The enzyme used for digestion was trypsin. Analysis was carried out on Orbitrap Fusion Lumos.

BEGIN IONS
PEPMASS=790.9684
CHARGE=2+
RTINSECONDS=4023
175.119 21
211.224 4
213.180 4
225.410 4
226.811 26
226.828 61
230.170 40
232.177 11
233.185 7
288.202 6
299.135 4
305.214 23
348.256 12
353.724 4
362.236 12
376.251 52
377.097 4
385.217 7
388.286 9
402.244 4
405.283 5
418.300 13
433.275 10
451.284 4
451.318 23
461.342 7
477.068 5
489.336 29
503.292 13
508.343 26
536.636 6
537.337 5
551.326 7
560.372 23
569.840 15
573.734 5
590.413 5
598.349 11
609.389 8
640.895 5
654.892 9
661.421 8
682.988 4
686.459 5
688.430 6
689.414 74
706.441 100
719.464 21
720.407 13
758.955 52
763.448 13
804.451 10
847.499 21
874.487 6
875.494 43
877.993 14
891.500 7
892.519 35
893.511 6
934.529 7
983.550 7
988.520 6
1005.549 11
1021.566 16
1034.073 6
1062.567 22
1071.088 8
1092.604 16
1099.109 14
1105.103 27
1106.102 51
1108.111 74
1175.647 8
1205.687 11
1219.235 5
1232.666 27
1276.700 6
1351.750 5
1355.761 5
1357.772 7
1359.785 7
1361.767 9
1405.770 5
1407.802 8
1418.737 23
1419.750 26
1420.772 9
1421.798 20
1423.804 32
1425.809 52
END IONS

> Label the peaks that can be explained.
451.318  y1
508.343  y2
609.389  y3
706.441  y4
353.724  y4^2
892.519  y5
1021.566  y6
1092.604  y7
1205.687  y8
376.251  b1
489.336  b2
560.372  b3
689.414  b4
875.494  b5
688.430  y4-H2O
348.256  a1
461.342  a2
661.421  a4
847.499  a5
305.214  whole tag

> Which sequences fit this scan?
- (+304.21)-AIAEWPTGK(+304.21) | 0.99

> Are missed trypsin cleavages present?
No, none.